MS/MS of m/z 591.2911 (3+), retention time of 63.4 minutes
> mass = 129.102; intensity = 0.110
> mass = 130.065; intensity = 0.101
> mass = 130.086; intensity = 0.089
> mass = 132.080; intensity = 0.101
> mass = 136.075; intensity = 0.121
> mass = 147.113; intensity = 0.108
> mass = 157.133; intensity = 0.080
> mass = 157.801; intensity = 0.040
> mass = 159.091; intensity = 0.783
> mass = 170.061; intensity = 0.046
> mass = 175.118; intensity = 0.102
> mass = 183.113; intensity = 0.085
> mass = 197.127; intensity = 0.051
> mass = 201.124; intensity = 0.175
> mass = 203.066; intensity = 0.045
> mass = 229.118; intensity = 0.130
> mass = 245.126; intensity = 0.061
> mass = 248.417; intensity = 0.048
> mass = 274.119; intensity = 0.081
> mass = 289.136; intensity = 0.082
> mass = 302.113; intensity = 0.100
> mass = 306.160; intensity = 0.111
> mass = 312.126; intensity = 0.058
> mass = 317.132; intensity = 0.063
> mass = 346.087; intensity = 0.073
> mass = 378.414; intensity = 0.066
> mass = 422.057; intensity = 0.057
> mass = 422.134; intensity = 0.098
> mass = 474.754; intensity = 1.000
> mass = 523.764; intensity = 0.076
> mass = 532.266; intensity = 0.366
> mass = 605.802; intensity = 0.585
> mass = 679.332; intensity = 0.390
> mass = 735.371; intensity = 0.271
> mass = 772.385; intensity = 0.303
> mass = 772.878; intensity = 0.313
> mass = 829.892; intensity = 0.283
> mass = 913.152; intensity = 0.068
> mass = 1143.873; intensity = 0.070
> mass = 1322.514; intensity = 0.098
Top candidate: IDWFFN[Deamidated]GRPFATGSR (firm, 99%)
Precursor mass error: +2.1 ppm; Explained intensity: 68%; Bonds covered: 8 of 14; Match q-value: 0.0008; Protein's organism: Diaphorina citri; Precursor neutral mass: 1770.851 Da; Order not fixed by the main ion series: G7-R8, P9-S14
Identified fragments: 474.75 -> y9^2, 159.09 -> immonium W, 605.80 -> y11^2, 679.33 -> y12^2, 532.27 -> y10^2, 772.39 -> y13^2, 829.89 -> y14^2, 735.37 -> y7, 201.12 -> a2, 229.12 -> b2, 175.12 -> y1, 302.11 -> internal DW, 274.12 -> internal DW-28, 523.76 -> y10-17^2, 245.13 -> y2-17

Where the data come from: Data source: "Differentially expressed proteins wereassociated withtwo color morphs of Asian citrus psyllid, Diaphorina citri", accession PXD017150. Taxon: Diaphorina citri. The digestion used trypsin. Mass spectrometer used: Q Exactive.